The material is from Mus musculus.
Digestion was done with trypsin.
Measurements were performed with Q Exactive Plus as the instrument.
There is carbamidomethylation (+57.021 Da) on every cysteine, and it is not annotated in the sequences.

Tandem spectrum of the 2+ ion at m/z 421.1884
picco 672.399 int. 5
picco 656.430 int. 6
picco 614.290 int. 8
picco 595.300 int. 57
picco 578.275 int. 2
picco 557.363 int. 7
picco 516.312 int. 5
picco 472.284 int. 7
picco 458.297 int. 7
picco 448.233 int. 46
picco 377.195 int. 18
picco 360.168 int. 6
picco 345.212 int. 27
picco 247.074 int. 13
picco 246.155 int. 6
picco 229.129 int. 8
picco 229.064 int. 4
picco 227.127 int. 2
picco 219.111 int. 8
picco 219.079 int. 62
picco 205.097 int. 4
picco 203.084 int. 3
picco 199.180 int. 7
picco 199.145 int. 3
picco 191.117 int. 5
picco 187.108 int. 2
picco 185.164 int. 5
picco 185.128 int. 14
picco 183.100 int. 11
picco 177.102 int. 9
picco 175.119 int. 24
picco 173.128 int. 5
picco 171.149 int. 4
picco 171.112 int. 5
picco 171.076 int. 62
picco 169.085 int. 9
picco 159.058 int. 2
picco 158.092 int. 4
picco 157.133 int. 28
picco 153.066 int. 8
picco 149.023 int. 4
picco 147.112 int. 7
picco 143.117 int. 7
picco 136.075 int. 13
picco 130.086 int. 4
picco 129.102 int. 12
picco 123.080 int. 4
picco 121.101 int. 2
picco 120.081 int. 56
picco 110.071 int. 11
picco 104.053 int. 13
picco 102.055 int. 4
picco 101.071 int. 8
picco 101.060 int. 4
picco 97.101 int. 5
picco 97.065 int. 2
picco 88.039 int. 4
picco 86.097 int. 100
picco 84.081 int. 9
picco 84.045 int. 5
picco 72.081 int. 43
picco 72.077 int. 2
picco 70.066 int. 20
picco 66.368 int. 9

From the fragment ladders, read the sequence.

For the precursor at m/z 421.1884 in charge state 2+, the neutral mass is 840.362 Da.

y-ion series, C-terminus onward, starting at 19.018 (water plus a proton):
y1 175.119: +156.101 = R
y2 246.155: +71.036 = A
y3 377.195: +131.040 = M
y4 448.233: +71.038 = A
y5 595.300: +147.067 = F
What is left from the last y ion to MH+: 246.07 = a gap that may be D + M (this step gives no order)

These steps get as far as <246.07>FAMAR, leaving the gaps open.

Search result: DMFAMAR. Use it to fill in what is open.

DM accounts for the 246.07 gap (calc. 246.067).
Peptide mass: 840.362 Da (calculated).

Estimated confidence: almost certain, 99%
Peak annotations:
mz,ion
88.04,a1
104.05,imm M
120.08,imm F
158.09,y1-17
175.12,y1
219.08,a2
229.06,b2-18
229.13,y2-17
246.16,y2
247.07,b2
360.17,y3-17
377.20,y3
448.23,y4
578.28,y5-17
595.30,y5